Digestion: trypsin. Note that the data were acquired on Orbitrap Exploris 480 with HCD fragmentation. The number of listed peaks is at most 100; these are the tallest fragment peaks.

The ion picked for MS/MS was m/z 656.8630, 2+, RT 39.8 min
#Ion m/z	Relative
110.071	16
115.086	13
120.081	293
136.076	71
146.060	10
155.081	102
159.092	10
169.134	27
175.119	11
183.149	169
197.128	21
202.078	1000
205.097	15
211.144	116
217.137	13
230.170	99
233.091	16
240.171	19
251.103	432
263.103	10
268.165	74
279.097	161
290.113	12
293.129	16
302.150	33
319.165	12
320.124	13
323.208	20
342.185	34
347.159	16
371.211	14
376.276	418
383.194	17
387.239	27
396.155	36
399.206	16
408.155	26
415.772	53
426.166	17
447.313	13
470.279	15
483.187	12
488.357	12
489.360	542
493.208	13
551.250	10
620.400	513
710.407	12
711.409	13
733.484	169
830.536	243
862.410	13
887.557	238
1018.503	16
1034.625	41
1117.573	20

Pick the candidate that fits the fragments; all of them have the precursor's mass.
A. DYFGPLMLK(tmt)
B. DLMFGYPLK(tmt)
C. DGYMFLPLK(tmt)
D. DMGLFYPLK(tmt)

A
Count the b and y ions that match: 11 for A, 2 for B, 2 for C and 2 for D.

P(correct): 99%
Explained peaks: y2 = 489.360; y3 = 620.400; a2 = 251.103; y1 = 376.276; imm(F) = 120.081; y5 = 830.536; y6 = 887.557; int. PL-CO = 183.149; y4 = 733.484; b2 = 279.097; int. PL = 211.144; int. GP = 155.081; intact tag = 230.170; int. GPL = 268.165; imm(Y) = 136.076; y5^2 = 415.772; y7 = 1034.625; int. PLM = 342.185; int. FGP = 302.150; b3-H2O = 408.155; b3 = 426.166; int. GPLM = 399.206; int. FG = 205.097; b4 = 483.187